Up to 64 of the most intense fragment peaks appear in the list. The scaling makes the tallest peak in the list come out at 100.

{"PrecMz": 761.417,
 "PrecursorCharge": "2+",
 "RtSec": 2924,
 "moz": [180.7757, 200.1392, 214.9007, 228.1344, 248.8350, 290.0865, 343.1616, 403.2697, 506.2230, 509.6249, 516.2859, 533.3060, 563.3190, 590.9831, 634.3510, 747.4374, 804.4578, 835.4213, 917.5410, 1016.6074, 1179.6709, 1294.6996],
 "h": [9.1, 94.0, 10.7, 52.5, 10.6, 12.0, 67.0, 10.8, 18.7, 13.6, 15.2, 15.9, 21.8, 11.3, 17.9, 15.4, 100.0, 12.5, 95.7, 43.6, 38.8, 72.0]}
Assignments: a2 = 200.14; b2 = 228.13; b3 = 343.16; b4 = 506.22; y5 = 533.31; y6 = 634.35; y7 = 747.44; y8 = 804.46; y9 = 917.54; y10 = 1016.61; y11 = 1179.67; y12 = 1294.70
Ranked matches:
* NIDYVLGLTGLTSR (very strong, 99%)
Modifications: none | Bonds covered: 8 of 13 | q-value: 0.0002 | Protein's organism: Chlorobaculum tepidum | Measured neutral mass: 1520.819 Da | Order not shown by the fragments: N1-I2, G10-R14

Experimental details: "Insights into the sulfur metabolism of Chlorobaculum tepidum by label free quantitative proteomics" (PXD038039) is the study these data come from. Organism of origin: Chlorobaculum tepidum TLS. Sample details: material: extracellular sulfur globules; time: 40 hours post incubation. The protein sample was treated with trypsin for digestion. The experiment used HCD for fragmentation.